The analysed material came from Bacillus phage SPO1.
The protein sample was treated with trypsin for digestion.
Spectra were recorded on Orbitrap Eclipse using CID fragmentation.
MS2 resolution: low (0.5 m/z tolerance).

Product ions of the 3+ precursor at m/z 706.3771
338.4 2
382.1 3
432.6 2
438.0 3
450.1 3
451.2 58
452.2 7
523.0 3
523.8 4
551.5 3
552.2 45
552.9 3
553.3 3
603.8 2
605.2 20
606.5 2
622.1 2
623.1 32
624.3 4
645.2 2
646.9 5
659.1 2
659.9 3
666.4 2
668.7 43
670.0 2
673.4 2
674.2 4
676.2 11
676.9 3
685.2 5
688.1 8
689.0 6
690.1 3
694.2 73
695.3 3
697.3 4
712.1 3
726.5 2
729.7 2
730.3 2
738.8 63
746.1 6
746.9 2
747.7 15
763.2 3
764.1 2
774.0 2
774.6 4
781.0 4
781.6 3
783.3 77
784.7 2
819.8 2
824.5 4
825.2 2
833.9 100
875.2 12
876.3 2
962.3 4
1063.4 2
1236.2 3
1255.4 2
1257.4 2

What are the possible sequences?
(+304.21)-DLNVESTGDTSAATK(+304.21)
Posterior probability: 99%
Runners-up: none

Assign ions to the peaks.
451.2 y1, 452.2 y1 M+1, 523.0 b7-H2O++, 552.2 y2, 605.2 y3-H2O, 623.1 y3, 624.3 y3 M+1, 668.7 b10++, 676.2 y4-H2O, 694.2 y4, 695.3 y4 M+1, 712.1 b11++, 738.8 b12-H2O++, 747.7 b12++, 763.2 y5-H2O, 764.1 y5-H2O M+1, 783.3 b13++, 833.9 b14++, 875.2 b5, 876.3 b5 M+1, 962.3 b6, 1063.4 b7

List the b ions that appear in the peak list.
b5, b6, b7, b10, b11, b12, b13 and b14.

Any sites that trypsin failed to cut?
No site was missed.

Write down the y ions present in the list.
y1, y2, y3 and y4.